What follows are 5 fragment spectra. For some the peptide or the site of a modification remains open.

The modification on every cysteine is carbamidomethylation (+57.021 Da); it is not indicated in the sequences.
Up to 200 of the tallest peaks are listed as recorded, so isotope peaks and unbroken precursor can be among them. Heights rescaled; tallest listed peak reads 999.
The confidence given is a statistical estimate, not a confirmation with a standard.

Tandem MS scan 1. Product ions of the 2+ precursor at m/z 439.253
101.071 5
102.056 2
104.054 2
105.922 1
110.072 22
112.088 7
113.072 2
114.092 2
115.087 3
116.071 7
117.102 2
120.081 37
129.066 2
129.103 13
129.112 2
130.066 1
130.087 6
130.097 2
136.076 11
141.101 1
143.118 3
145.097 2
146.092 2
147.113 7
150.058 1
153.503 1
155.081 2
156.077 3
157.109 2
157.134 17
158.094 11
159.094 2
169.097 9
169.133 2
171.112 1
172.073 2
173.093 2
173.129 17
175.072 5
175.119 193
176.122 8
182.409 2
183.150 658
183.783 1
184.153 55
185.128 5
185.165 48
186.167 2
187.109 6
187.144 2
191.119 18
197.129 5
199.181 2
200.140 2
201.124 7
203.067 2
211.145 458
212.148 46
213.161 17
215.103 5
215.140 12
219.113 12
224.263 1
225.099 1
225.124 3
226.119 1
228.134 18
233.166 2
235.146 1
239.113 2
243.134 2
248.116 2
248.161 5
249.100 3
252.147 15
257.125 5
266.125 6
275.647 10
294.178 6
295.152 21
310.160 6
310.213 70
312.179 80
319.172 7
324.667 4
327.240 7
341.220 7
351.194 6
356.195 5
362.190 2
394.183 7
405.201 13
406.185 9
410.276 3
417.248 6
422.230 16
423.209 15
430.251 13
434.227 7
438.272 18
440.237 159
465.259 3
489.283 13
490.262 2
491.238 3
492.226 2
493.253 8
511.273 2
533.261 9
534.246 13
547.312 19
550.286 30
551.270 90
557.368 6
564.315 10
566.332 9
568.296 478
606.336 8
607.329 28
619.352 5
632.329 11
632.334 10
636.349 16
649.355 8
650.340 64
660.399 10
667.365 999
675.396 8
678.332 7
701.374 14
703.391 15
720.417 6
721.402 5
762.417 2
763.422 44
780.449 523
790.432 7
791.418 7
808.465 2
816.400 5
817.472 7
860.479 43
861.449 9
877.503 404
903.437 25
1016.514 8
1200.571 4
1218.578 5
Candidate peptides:
1. PLVQQHR, probability 99%
Backbone bonds with an ion: 5 of 6
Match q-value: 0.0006
Termini: one end was not made by the enzyme
Assignments: immonium Q (101.071); immonium H (110.072); immonium R-NH3 (112.088); y1-H2O (157.109); y1-NH3 (158.094); y1 (175.119); y1 iso1 (176.122); a2 (183.150); a2 iso1 (184.153); LV-CO internal (185.165); LV-CO internal iso1 (186.167); VQ-CO internal (200.140); b2 (211.145); b2 iso1 (212.148); LV internal (213.161); VQ internal (228.134); QQ internal (257.125); QH internal (266.125); y2-NH3 (295.152); b3 (310.213); y2 (312.179); LVQ internal (341.220); VQQ internal (356.195); QQH internal (394.183); y3-H2O (422.230); y3-NH3 (423.209); prec-H2O++ (430.251); VQQH internal (493.253); y4-H2O (550.286); y4-NH3 (551.270); b5 (566.332); y4 (568.296); y5-NH3 (650.340); y5 (667.365); a6 (675.396); b6 (703.391); y6-NH3 (763.422); y6 (780.449); prec (877.503)

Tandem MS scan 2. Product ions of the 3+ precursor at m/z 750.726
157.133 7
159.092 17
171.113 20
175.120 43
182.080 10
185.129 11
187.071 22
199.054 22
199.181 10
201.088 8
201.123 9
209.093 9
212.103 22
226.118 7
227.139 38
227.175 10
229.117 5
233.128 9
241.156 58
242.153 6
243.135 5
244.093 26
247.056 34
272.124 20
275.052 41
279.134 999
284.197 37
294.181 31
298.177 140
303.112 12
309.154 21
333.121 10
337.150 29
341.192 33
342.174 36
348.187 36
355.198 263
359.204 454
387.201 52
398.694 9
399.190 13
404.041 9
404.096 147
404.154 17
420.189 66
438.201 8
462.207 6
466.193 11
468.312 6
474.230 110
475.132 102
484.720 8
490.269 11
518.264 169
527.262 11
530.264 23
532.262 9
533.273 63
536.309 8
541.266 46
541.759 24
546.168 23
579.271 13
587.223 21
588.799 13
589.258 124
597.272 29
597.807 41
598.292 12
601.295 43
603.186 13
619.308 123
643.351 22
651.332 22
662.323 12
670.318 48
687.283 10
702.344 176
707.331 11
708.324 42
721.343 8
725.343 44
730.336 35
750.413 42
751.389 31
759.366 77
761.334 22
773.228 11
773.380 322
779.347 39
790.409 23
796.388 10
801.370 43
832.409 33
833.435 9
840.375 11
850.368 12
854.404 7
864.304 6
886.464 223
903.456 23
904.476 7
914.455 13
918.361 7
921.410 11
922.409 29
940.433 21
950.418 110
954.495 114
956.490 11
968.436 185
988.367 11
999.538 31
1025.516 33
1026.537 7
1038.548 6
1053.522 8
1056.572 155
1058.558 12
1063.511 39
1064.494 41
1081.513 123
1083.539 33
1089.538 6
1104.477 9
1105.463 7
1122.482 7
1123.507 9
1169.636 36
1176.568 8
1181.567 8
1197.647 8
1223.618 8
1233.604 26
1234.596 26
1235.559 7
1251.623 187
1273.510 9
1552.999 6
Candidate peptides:
1. QPGAT(+27.99)LEAGDILGILALDDPSR, probability 75%
2. (+27.99)-QPGATLEAGDILGILALDDPSR, probability 10%
Too few site-determining ions to place the modification firmly.
Assignments, taking the likeliest candidate: LA-CO internal (157.133); LG internal (171.113); y1 (175.120); LA internal (185.129); IL-CO internal (199.181); AT(+27.99) internal (201.088); DI-CO internal (201.123); b2-NH3 (209.093); b2 (226.118); IL internal (227.175); DI internal (229.117); T(+27.99)L internal (243.135); AGD internal (244.093); ILG internal (284.197); b4-NH3 (337.150); y3-H2O (341.192); y3-NH3 (342.174); y3 (359.204); y7++ (387.201); b5-NH3 (466.193); y4 (474.230); b6-NH3 (579.271); y5 (589.258); y6 (702.344); b7-H2O (707.331); b7-NH3 (708.324); b7 (725.343); y7 (773.380); b8-NH3 (779.347); b8 (796.388); y8 (886.464); a10 (940.433); b10-H2O (950.418); b10 (968.436); y9 (999.538); y10-H2O (1038.548); a11 (1053.522); y10 (1056.572); b11-H2O (1063.511); b11-NH3 (1064.494); b11 (1081.513); y11 (1169.636); b13-H2O (1233.604); b13 (1251.623)

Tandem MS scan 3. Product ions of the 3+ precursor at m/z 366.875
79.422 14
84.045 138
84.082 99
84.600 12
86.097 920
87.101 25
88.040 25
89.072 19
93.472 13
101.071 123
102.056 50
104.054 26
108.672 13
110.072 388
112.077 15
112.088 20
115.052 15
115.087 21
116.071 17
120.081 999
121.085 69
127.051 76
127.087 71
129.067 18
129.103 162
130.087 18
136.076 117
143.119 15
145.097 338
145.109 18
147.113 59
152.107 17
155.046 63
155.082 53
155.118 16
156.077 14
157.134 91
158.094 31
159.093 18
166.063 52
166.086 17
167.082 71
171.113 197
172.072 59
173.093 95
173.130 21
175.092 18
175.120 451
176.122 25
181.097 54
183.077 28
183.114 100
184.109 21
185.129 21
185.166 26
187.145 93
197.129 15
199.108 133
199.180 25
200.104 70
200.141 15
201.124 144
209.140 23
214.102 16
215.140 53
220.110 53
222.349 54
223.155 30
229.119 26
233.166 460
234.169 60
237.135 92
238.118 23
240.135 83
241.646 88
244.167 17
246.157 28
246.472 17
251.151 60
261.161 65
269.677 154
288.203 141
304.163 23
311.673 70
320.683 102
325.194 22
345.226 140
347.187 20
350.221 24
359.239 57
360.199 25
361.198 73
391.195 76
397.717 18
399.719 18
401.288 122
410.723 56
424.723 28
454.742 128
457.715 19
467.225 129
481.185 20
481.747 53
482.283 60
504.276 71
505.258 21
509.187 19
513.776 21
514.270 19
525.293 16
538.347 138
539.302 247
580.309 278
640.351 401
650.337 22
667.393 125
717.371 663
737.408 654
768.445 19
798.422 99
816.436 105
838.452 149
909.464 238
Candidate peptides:
1. FITPTGHGLR, probability 99%
Backbone bonds with an ion: 8 of 9
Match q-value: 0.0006
Termini: one end was not made by the enzyme
Assignments: immonium L/I (86.097); immonium L/I iso1 (87.101); immonium H (110.072); immonium R-NH3 (112.088); immonium F (120.081); immonium F iso1 (121.085); GL-CO internal (143.119); y1-NH3 (158.094); GL internal (171.113); y1 (175.120); y1 iso1 (176.122); TP-H2O internal (181.097); IT-CO internal (187.145); IT-H2O internal (197.129); TP internal (199.108); IT internal (215.140); a2 (233.166); a2 iso1 (234.169); y4++ (241.646); y7+++ (246.472); b2 (261.161); y2 (288.203); y6-H2O++ (311.673); y6++ (320.683); y3 (345.226); y7-H2O++ (360.199); prec-NH3+++ (361.198); y8-H2O++ (410.723); y4 (482.283); y5 (539.302); y6 (640.351); y7 (737.408); y8 (838.452)

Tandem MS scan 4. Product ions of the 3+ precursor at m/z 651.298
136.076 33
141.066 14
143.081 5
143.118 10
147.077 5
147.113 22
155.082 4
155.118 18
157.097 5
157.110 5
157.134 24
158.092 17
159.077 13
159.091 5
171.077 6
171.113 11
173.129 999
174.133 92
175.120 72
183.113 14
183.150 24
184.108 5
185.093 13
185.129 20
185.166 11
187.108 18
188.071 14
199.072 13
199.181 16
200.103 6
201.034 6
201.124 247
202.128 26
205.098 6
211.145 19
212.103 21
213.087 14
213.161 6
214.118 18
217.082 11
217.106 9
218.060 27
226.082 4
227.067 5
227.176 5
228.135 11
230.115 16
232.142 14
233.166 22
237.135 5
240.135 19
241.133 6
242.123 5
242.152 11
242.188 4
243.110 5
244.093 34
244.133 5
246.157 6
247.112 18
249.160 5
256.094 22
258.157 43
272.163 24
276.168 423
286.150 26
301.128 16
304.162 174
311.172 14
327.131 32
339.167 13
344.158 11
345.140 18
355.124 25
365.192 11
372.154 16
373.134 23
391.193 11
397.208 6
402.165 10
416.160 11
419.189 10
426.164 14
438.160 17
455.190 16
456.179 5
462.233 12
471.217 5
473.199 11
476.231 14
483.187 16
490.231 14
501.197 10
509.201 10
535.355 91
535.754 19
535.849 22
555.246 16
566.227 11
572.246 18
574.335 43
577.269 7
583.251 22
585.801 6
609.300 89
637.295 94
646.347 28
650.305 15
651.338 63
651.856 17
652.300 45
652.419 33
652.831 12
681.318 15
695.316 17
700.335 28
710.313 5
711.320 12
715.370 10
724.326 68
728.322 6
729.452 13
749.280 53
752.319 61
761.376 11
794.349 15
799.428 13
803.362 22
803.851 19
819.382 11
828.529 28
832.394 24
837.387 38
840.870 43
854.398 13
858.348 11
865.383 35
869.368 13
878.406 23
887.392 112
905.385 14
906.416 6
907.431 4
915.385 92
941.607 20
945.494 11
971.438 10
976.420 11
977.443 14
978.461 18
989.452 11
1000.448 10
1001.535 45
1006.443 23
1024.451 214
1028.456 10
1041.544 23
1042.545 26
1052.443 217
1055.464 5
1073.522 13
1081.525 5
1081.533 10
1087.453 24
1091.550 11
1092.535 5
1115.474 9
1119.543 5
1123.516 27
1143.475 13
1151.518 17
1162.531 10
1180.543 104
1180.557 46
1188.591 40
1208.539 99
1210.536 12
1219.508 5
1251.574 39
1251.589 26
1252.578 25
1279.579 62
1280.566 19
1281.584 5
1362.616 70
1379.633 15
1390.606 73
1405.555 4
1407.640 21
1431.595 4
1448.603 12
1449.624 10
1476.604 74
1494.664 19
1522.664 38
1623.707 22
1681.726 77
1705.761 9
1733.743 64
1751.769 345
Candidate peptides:
1. TVAGT(+27.99)DQAGVHYDFADTR, probability 85%
Backbone bonds with an ion: 16 of 17
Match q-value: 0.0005
Assignments: immonium Y (136.076); VA-CO internal (143.118); GV internal (157.097); y1-H2O (157.110); y1-NH3 (158.092); VA internal (171.113); a2 (173.129); a2 iso1 (174.133); y1 (175.120); b2-H2O (183.113); DT-H2O internal (199.072); QA internal (200.103); b2 (201.124); b2 iso1 (202.128); DT internal (217.082); VAG internal (228.135); VH internal (237.135); DQ internal (244.093); y2-H2O (258.157); b3 (272.163); y2 (276.168); HY internal (301.128); b4-H2O (311.172); T(+27.99)DQ-H2O internal (355.124); AGVH internal (365.192); DQAG internal (372.154); T(+27.99)DQ internal (373.134); y3 (391.193); HYD internal (416.160); YDF internal (426.164); y4 (462.233); b6-H2O (555.246); y5 (609.300); y12-H2O++ (681.318); y6 (724.326); y14-NH3++ (803.851); y15++ (840.870); y7 (887.392); y8-H2O (1006.443); y8 (1024.451); y9 (1123.516); y10-H2O (1162.531); y10 (1180.543); y11 (1251.574); y11 iso1 (1252.578); y12-NH3 (1362.616); y12 (1379.633); y13 (1494.664); y14 (1623.707); y16-H2O (1733.743); y16 (1751.769)

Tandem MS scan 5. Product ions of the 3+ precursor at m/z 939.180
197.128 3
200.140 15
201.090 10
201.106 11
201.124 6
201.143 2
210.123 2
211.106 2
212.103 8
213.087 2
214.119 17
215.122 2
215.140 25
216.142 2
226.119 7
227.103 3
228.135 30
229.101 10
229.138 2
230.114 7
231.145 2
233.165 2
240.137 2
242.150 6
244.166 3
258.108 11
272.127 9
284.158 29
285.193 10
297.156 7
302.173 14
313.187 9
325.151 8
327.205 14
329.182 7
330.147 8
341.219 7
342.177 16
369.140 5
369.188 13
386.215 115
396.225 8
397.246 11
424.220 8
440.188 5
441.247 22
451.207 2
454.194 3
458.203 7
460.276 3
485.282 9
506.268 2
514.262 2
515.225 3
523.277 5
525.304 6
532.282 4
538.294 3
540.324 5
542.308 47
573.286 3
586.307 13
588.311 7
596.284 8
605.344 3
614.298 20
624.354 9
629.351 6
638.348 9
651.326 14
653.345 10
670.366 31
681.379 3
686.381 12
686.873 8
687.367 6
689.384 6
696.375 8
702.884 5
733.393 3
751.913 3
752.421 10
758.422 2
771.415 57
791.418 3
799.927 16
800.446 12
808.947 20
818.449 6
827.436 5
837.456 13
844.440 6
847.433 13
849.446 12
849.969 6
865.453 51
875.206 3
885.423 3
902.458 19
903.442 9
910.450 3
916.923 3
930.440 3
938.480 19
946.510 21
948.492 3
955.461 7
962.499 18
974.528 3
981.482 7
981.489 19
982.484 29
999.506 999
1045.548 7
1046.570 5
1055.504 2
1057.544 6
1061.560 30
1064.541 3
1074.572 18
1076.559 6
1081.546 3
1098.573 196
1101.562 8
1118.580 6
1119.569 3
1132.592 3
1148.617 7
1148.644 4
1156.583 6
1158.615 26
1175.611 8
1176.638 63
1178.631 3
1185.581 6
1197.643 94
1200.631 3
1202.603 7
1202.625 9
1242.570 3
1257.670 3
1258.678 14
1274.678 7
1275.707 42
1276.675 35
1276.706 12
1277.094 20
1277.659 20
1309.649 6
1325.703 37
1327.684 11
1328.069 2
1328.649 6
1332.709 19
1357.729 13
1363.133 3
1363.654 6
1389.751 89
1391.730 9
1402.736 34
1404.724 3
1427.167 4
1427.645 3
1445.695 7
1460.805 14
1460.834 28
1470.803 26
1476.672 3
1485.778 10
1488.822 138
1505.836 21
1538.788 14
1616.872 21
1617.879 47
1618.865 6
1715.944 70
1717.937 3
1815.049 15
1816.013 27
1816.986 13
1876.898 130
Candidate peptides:
1. TLSLQQGHPTIVGGVQVVPMTQGVPNR picked at isotope +2, probability 99%
Backbone bonds with an ion: 18 of 26
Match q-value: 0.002
Assignments: b2-H2O (197.128); VQ-CO internal (200.140); PM-CO internal (201.106); LS internal (201.124); PN internal (212.103); VGG internal (214.119); VGG internal iso1 (215.122); b2 (215.140); b2 iso1 (216.142); VQ internal (228.135); PM internal (229.101); VQ internal iso1 (229.138); TQ internal (230.114); LQ internal (242.150); b3-H2O (284.158); b3 (302.173); VGGV internal (313.187); VQV internal (327.205); SLQ internal (329.182); PMT internal (330.147); GGVQ internal (342.177); y3-NH3 (369.188); y3 (386.215); b4-H2O (397.246); b8-H2O++ (424.220); QQGH internal (451.207); y4 (485.282); b10-H2O++ (523.277); b5-H2O (525.304); b10++ (532.282); y5 (542.308); PMTQGV internal (614.298); b12-H2O++ (629.351); b12++ (638.348); y6-NH3 (653.345); y6 (670.366); b14-H2O++ (686.381); b14-NH3++ (686.873); y7 (771.415); b16-H2O++ (799.927); b16++ (808.947); a8 (837.456); b8-H2O (847.433); b17-NH3++ (849.969); b8 (865.453); y8-NH3 (885.423); y8 (902.458); b9 (962.499); y9-H2O (981.489); y9-NH3 (982.484); y9 (999.506); b10-H2O (1045.548); y10-NH3 (1081.546); y10 (1098.573); a11 (1148.644); b11-H2O (1158.615); b11 (1176.638); y11 (1197.643); b12-NH3 (1258.678); b12 (1275.707); b12 iso1 (1276.706); y12 (1325.703); b14 (1389.751); a15 (1460.834); b15-H2O (1470.803); b15 (1488.822); b16 (1616.872); b16 iso1 (1617.879); b17 (1715.944)

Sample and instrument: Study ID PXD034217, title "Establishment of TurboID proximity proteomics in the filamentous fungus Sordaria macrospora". Organism: Sordaria macrospora. Mycelium ground in liquid nitrogen, lysed, SDS-denatured; biotinylated proteins enriched on Strep-Tactin Sepharose, short SDS-PAGE, in-gel trypsin digest, C18 StageTips; nanoLC C18 50 cm, Q Exactive HF, HCD, label-free quantification (MaxQuant). Proteins were subjected to digestion with trypsin. MS instrument: Q Exactive HF. Fragment peaks have been charge-reduced to 1+ wherever their charge could be determined.